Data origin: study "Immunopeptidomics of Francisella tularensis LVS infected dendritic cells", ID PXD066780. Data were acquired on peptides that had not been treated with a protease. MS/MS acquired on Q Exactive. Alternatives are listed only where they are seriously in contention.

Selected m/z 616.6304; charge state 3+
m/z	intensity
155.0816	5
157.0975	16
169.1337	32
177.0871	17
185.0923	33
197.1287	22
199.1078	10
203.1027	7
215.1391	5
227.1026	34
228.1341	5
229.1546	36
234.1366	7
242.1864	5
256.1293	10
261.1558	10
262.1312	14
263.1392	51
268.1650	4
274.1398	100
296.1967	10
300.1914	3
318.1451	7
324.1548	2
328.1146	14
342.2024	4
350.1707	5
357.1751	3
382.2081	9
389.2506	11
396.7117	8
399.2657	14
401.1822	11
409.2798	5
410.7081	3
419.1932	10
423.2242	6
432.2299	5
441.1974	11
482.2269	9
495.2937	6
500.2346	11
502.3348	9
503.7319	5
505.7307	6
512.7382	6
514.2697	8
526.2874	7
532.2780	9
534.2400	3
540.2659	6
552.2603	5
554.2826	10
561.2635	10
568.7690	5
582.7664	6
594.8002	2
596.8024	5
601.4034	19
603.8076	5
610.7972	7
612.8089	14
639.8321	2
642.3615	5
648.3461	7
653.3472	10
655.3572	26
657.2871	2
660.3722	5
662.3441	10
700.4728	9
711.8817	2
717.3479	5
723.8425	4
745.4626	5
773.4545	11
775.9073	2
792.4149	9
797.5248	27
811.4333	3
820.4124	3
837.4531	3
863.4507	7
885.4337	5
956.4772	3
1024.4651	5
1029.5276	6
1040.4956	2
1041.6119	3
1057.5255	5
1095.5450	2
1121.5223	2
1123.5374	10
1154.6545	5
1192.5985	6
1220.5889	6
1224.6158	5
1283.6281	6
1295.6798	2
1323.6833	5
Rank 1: SPSSPTAVASTQSAEWNK
Confidence: leaning, 80%
Close rivals: another sequence or form (doubtful, 20%)
Interpreted peaks:
y2: 261.1558
y8 2+: 482.2269
y10: 1121.5223
y10 2+: 561.2635
y11: 1220.5889
y11 2+: 610.7972
b2: 185.0923
b10: 885.4337
y10-H2O 2+: 552.2603
a2: 157.0975